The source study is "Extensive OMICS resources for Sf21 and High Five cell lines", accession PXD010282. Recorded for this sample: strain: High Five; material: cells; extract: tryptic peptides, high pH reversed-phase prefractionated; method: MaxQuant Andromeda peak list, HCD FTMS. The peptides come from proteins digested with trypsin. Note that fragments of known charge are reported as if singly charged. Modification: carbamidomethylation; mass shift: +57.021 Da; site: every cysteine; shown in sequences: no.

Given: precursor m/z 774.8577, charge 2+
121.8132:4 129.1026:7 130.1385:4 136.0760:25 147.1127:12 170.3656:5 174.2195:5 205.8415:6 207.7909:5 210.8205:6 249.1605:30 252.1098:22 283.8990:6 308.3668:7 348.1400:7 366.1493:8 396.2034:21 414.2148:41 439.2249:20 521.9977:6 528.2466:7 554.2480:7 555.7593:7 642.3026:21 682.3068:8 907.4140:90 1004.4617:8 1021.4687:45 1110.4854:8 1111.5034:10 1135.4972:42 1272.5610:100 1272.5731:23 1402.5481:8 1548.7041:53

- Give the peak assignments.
  147.1127 y1
439.2249 y3
554.2480 y4
682.3068 y5
907.4140 y7
1021.4687 y8
1135.4972 y9
1272.5610 y10
414.2148 b3
528.2466 b4
642.3026 b5
1110.4854 b9
555.7593 b9^2
129.1026 y1-H2O
396.2034 b3-H2O
249.1605 a2
1548.7041 parent
252.1098 internal HN
136.0760 imm. Y

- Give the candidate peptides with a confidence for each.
  YIHNNPQQDYEK
Confidence: 99%

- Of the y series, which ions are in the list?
  y1, y3, y4, y5, y7, y8, y9 and y10.